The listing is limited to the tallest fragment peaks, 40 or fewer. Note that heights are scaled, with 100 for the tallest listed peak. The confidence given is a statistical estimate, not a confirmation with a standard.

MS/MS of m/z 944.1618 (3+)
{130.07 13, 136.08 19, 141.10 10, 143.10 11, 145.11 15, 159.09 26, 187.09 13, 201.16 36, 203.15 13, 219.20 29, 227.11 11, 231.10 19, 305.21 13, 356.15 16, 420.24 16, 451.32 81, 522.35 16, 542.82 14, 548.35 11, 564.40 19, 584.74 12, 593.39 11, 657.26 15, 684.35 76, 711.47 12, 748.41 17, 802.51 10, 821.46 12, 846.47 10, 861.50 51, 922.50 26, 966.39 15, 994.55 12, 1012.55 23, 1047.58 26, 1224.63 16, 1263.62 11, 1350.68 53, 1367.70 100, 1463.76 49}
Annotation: 451.32 [y1], 564.40 [y2], 711.47 [y3], 1012.55 [y6], 1367.70 [y9], 684.35 [y9²⁺], 420.24 [b1], 748.41 [b4], 861.50 [b5], 1047.58 [b6], 1350.68 [b9], 1463.76 [b10], 994.55 [y6-H2O], 356.15 [internal PEE], 159.09 [imm. W], 305.21 [cleaved tag]
Proposed peptide: [iTRAQ8plex]-DNLTLWTSDIPEEGEDFLK[iTRAQ8plex] (0.99)
Calculated mass: 2829.4534 Da
Intensity explained: 62%
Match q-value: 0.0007
Source protein: 14-3-3 domain-containing protein (LLUT_LOCUS29986, A0AAV1Y4G5)
Protein positions: 226-244
Observed mass: 2829.464 Da

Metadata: Organisms in this study: Lupinus albus and Lupinus mutabilis. Sample conditions: material: embryonic axes; time: 96 h in vitro culture; medium: Heller medium. Enzyme: trypsin. What were the spectra measured on? Q Exactive.